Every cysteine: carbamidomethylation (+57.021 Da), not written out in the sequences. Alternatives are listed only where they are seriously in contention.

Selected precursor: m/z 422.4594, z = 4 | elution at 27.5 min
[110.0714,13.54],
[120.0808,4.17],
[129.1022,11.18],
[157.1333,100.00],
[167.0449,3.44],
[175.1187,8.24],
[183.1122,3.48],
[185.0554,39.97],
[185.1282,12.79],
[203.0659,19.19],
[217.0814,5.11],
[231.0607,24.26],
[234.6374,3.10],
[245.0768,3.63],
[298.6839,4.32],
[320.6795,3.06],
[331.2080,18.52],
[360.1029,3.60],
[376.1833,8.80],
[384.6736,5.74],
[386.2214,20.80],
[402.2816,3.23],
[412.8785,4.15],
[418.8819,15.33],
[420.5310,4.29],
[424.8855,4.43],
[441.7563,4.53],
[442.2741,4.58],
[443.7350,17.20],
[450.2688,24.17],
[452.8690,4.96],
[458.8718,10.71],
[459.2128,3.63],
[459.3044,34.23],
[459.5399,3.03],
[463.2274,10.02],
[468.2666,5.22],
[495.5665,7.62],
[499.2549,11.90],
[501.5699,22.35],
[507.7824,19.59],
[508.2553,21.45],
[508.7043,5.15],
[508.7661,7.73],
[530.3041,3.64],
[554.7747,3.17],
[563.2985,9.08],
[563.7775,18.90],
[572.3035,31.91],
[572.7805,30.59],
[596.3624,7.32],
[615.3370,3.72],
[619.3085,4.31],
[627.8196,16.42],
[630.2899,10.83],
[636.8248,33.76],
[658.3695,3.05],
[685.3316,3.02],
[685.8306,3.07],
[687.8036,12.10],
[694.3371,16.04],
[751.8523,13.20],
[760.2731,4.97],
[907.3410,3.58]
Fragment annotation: none made
Peptide matches: no confident match
Precursor neutral mass: 1685.808 Da

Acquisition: In terms of species, the sample is from Homo sapiens. The data were collected using HCD fragmentation.